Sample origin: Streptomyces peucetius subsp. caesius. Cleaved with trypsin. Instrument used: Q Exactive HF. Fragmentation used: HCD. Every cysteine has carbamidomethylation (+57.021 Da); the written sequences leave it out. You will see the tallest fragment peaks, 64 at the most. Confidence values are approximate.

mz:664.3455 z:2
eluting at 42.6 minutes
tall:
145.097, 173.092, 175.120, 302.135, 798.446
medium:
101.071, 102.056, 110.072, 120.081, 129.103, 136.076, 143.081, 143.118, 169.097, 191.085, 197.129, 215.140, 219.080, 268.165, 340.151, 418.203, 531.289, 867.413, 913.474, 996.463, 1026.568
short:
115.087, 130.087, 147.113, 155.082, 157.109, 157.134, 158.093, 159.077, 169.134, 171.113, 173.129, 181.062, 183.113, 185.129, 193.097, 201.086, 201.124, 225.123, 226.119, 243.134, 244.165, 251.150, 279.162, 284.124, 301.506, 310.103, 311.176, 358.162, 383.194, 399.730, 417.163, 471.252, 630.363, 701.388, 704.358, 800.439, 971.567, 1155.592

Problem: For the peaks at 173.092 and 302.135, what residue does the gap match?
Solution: With a residue mass of 129.043, glutamate (E) matches the gap of 129.043.

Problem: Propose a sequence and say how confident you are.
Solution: TAEIDPAVLAGDR, secure, 99%

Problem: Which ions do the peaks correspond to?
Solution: 798.446 [y8]; 173.092 [b2]; 145.097 [a2]; 175.120 [y1]; 302.135 [b3]; 913.474 [y9]; 531.289 [y5]; 215.140 [int(EI-28)]; 102.056 [Imm-E]; 1026.568 [y10]; 143.118 [int(AV-28)]; 340.151 [int(EID-18)]; 268.165 [int(PAV)]; 169.097 [int(PA)]; 418.203 [y4]; 225.123 [int(EI-18)]; 284.124 [b3-18]; 185.129 [int(LA)]; 1155.592 [y11]; 243.134 [int(EI)]; 155.082 [b2-18]; 358.162 [int(EID)]; 201.086 [int(AE)]; 157.134 [int(LA-28)]; 630.363 [y6]; 701.388 [y7]; 158.093 [y1-17]; 399.730 [y8^2]; 171.113 [int(AV)]; 157.109 [y1-18]; 383.194 [int(DPAV)]